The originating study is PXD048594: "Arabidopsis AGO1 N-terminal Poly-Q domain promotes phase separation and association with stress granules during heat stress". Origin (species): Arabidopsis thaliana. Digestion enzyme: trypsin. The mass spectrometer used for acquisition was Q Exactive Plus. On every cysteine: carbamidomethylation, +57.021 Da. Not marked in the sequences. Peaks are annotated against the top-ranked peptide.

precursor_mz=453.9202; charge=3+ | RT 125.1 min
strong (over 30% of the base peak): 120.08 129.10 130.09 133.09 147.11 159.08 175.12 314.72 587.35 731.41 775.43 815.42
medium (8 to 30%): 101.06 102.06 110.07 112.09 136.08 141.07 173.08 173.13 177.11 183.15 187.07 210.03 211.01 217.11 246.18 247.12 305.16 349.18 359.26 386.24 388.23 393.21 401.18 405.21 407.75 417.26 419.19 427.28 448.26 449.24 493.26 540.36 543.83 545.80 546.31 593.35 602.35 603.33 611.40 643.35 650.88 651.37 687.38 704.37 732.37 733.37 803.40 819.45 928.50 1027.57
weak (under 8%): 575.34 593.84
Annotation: 147.11 = y1 | 246.18 = y2 | 359.26 = y3 | 575.34 = y5 | 543.83 = y9++ | 587.35 = y10++ | 187.07 = b2 | 393.21 = b7++ | 129.10 = y1-H2O | 130.09 = y1-NH3 | 159.08 = a2 | 102.06 = Imm-E | 112.09 = Imm-R-NH3
Putative IDs:
1) DASLRELTDLVK | 99%
Modified residues: none | Molecular formula: C58H102N16O21 | Precursor mass error: -1.3 ppm | Matched intensity: 31% | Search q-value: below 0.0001 | Precursor neutral mass: 1358.739 Da | Residues whose order the peaks leave open: D1-A2, L4-L7, T8-D9